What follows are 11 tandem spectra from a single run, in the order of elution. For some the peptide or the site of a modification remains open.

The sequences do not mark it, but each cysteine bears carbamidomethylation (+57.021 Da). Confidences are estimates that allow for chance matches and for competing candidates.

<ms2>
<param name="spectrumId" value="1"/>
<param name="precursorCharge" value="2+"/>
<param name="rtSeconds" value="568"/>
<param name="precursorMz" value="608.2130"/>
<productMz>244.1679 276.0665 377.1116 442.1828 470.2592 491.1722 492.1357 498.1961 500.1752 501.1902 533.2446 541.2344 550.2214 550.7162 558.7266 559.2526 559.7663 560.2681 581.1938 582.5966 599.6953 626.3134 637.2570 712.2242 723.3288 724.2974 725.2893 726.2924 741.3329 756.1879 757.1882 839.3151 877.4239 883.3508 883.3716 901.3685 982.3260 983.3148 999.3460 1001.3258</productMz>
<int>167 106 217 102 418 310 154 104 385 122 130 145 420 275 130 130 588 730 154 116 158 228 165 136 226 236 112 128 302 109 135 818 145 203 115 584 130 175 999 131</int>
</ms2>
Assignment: SECDSS(ph)PEPK
ID confidence: 98%
Annotation:
- y(2), 244.1679
- internal-CD, 276.0665
- b(3), 377.1116
- y(4), 470.2592
- y(8)-18^2+, 491.1722
- b(4), 492.1357
- y(8)^2+, 500.1752
- parent-17^2+, 599.6953
- y(6)-98, 626.3134
- y(5), 637.2570
- y(7)-98, 741.3329
- y(7), 839.3151
- y(8)-98, 901.3685
- y(8)-17, 982.3260
- y(8), 999.3460

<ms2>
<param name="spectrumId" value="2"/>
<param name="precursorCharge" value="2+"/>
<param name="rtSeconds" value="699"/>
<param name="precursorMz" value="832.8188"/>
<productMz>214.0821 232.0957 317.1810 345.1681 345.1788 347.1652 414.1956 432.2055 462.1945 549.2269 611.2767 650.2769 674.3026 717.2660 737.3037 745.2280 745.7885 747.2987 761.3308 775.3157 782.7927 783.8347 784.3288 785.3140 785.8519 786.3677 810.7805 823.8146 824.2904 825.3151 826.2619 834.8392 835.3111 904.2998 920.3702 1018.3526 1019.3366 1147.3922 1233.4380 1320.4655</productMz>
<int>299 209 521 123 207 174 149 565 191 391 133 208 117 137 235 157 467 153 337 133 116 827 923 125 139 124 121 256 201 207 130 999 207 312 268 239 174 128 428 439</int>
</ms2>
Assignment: SSGISSQNS(ph)STSDGDR
ID confidence: 95%
Annotation:
- b(3)-18, 214.0821
- b(3), 232.0957
- a(4), 317.1810
- b(4), 345.1788
- y(3), 347.1652
- b(5)-18, 414.1956
- b(5), 432.2055
- y(4), 462.1945
- y(5), 549.2269
- y(6), 650.2769
- y(7), 737.3037
- y(14)^2+, 745.7885
- b(8), 761.3308
- parent-98^2+, 783.8347
- parent-18^2+, 823.8146
- y(8), 904.2998
- y(9)-98, 920.3702
- y(9), 1018.3526
- y(11), 1233.4380
- y(12), 1320.4655

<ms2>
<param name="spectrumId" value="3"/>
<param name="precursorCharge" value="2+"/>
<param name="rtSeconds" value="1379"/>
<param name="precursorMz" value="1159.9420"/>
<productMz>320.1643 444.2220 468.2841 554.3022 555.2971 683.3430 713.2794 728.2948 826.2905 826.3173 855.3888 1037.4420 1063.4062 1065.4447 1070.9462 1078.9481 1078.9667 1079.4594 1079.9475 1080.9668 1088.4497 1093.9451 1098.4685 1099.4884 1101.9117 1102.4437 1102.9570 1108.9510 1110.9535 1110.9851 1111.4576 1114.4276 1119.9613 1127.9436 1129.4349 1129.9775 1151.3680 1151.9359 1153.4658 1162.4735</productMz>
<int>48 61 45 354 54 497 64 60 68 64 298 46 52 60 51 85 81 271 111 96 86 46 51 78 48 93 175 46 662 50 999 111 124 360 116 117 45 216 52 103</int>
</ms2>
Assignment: M(ox)REDYDS(ph)VEQDGDEPGPQR
ID confidence: 90%
Annotation:
- y(5), 554.3022
- y(6), 683.3430
- b(6), 826.2905
- y(8), 855.3888
- y(18)-98^2+, 1037.4420
- y(10), 1098.4685
- parent-98^2+, 1110.9535
- parent-98^2+ iso1, 1111.4576
- parent-64^2+, 1127.9436

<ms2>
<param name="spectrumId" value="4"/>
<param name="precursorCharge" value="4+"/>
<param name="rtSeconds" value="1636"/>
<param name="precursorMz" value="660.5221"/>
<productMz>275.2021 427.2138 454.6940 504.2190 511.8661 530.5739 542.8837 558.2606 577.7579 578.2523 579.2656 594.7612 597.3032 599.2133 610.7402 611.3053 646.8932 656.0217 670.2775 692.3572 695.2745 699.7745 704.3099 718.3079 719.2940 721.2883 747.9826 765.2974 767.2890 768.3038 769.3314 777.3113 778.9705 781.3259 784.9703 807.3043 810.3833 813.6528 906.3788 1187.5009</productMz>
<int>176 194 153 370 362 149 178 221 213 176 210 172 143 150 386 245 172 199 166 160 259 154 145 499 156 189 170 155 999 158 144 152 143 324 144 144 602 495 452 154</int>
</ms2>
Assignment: SISDGHSWHVPDS(ph)PSCPEHHYK
ID confidence: 85%
Annotation:
- b(9)^2+, 504.2190
- y(12)^3+, 511.8661
- y(9)^2+, 577.7579
- parent-18^4+, 656.0217
- y(12)-98^2+, 718.3079
- y(12)^2+, 767.2890
- b(20)^3+, 777.3113
- y(6), 810.3833
- y(20)^3+, 813.6528

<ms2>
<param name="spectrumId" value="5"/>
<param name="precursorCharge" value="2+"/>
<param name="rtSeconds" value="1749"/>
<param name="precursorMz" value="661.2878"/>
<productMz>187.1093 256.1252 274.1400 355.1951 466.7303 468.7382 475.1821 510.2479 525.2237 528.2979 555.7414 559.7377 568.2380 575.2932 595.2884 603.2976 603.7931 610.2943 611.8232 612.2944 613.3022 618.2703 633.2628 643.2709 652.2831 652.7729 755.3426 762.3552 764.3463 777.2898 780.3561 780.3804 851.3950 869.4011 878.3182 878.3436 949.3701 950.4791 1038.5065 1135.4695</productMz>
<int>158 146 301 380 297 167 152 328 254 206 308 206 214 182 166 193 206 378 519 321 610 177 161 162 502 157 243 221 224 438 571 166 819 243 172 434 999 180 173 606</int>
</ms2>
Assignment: SVSVATS(ph)GSGFSR
ID confidence: 95%
Annotation:
- b(2), 187.1093
- b(3)-18, 256.1252
- b(3), 274.1400
- b(4)-18, 355.1951
- y(11)-17^2+, 559.7377
- y(11)^2+, 568.2380
- y(6), 610.2943
- parent-98^2+, 612.2944
- parent-18^2+, 652.2831
- parent-17^2+, 652.7729
- y(7), 777.2898
- y(8)-98, 780.3561
- y(9)-98, 851.3950
- y(8), 878.3436
- y(9), 949.3701
- y(10)-98, 950.4791
- y(11), 1135.4695

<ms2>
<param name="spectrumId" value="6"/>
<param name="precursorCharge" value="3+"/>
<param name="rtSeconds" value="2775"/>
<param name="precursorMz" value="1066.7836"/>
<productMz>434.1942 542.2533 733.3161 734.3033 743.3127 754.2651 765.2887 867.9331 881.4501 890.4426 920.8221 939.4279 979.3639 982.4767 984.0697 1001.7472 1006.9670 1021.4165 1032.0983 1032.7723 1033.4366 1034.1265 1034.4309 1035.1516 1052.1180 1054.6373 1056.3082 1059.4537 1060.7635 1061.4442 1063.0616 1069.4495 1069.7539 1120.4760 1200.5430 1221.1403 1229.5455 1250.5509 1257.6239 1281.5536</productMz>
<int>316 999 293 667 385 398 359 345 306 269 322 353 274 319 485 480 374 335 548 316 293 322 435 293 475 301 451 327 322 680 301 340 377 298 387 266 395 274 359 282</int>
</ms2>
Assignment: ALRDGAELGEAGGST(ph)PNTVTMEMQCPPGNAS
ID confidence: 30%
Competing matches: ALRDGAELGEAGGS(ph)TPNTVTMEMQCPPGNAS (prob. 20%); ALRDGAELGEAGGSTPNTVT(ph)MEMQCPPGNAS (prob. 5%)
The peaks do not settle the modification site.
Annotation, taking the likeliest candidate:
- y(6), 542.2533
- b(15)^2+, 733.3161
- parent-98^3+, 1034.1265

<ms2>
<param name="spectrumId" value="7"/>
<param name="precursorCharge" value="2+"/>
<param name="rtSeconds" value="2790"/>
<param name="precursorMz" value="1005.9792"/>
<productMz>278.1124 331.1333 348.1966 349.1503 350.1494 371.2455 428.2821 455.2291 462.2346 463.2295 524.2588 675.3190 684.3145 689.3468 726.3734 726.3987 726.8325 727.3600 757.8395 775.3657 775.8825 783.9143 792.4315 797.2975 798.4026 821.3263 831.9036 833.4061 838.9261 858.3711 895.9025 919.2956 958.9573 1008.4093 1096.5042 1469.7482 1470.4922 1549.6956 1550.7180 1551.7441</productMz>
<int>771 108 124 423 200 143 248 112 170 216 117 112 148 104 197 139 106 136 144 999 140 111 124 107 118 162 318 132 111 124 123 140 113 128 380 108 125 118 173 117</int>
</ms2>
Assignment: NYALPSPATTEGGSLT(ph)PVR
ID confidence: 65%
Competing matches: NYALPSPATTEGGS(ph)LTPVR (prob. 25%)
The peaks do not settle the modification site.
Annotation, taking the likeliest candidate:
- b(2), 278.1124
- b(3), 349.1503
- y(3), 371.2455
- b(4), 462.2346
- y(15)-98^2+, 726.3734
- y(14)^2+, 726.8325
- y(15)^2+, 775.3657
- y(16)^2+, 831.9036
- y(10), 1096.5042
- y(15), 1549.6956

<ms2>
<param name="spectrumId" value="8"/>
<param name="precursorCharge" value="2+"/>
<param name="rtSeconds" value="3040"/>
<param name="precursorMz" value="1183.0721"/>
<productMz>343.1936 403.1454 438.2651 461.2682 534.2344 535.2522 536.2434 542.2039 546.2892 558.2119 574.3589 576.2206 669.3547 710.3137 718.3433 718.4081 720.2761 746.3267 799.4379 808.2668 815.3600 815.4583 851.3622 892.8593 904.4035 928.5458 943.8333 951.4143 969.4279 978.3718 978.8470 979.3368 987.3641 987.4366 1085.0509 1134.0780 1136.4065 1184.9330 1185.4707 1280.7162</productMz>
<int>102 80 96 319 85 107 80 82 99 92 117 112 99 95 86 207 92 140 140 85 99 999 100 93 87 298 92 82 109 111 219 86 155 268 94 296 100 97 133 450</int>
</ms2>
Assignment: GDGGSTTGLSAT(ph)PPASLPGSLTNVK
ID confidence: 75%
Competing matches: GDGGSTTGLS(ph)ATPPASLPGSLTNVK (prob. 10%)
The peaks do not settle the modification site.
Annotation, taking the likeliest candidate:
- y(3)-17, 343.1936
- y(4), 461.2682
- b(7)-18, 558.2119
- y(5), 574.3589
- b(7), 576.2206
- y(7), 718.4081
- b(9), 746.3267
- b(10)-18, 815.3600
- y(8), 815.4583
- b(11), 904.4035
- y(9), 928.5458
- b(12)-98, 987.4366
- parent-98^2+, 1134.0780
- y(13), 1280.7162

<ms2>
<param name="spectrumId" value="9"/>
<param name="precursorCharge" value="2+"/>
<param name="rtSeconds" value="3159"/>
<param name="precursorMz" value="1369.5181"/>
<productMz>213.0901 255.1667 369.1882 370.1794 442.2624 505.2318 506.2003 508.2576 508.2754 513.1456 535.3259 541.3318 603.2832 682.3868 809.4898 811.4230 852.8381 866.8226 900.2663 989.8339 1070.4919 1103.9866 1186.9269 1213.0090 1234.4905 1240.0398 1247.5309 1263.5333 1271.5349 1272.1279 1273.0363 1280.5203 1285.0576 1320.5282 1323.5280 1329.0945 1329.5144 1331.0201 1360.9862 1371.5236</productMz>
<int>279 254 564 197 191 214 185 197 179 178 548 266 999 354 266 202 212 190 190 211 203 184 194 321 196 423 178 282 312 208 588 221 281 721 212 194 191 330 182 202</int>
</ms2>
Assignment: RPDYAPM(ox)ES(ph)S(ph)DEEDEEFQFIK
ID confidence: 90%
Annotation:
- b(3), 369.1882
- y(4), 535.3259
- b(5), 603.2832
- y(5), 682.3868
- y(6), 811.4230
- parent-98^2+, 1320.5282
- parent-17^2+, 1360.9862

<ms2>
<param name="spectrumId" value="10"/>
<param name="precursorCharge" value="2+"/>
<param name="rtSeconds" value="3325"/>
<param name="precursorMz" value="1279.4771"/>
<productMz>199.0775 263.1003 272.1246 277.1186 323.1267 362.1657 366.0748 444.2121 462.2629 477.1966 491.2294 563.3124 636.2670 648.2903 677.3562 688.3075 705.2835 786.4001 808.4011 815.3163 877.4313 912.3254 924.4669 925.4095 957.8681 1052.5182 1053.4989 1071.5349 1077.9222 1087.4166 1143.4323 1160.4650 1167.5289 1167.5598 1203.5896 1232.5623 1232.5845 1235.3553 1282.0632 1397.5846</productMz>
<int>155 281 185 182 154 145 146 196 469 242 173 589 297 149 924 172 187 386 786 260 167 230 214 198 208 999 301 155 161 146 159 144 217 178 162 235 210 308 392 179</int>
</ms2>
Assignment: GVDFESS(ph)EDDDDDPFMNTSSLR
ID confidence: 45%
Competing matches: GVDFES(ph)SEDDDDDPFMNTSSLR (prob. 40%)
The peaks do not settle the modification site.
Annotation, taking the likeliest candidate:
- b(3), 272.1246
- y(4), 462.2629
- y(5), 563.3124
- y(6), 677.3562
- y(7), 808.4011
- y(9), 1052.5182
- y(10), 1167.5598
- y(12), 1397.5846

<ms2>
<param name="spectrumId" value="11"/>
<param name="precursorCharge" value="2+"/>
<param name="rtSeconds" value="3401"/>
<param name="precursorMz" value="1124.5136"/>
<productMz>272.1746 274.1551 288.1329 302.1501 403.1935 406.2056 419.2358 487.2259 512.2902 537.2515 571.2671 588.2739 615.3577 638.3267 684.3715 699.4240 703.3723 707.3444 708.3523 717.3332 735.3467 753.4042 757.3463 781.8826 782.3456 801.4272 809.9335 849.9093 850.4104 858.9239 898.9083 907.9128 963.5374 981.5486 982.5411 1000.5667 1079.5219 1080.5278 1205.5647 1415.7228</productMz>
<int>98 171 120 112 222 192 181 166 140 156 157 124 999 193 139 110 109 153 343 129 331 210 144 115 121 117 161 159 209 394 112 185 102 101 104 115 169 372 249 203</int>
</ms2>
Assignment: TFGGAPGFPLGS(ph)PLSS(ph)PVFPR
ID confidence: 90%
Annotation:
- y(2), 272.1746
- b(3)-18, 288.1329
- internal-PGF, 302.1501
- y(3), 419.2358
- b(7), 588.2739
- y(5), 615.3577
- y(6)-98, 684.3715
- a(8), 707.3444
- y(13)-98^2+, 708.3523
- b(8)-18, 717.3332
- b(8), 735.3467
- y(13)^2+, 757.3463
- y(14)-98^2+, 781.8826
- y(6), 782.3456
- y(16)-98^2+, 858.9239
- y(16)-18^2+, 898.9083
- y(16)^2+, 907.9128
- y(9)-98, 981.5486
- y(9), 1079.5219
- y(11)-98, 1205.5647
- y(13)-98, 1415.7228

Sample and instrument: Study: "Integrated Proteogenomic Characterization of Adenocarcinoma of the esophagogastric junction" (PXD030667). Sample organism: Homo sapiens. Cleaved with trypsin. MS instrument: autoflex.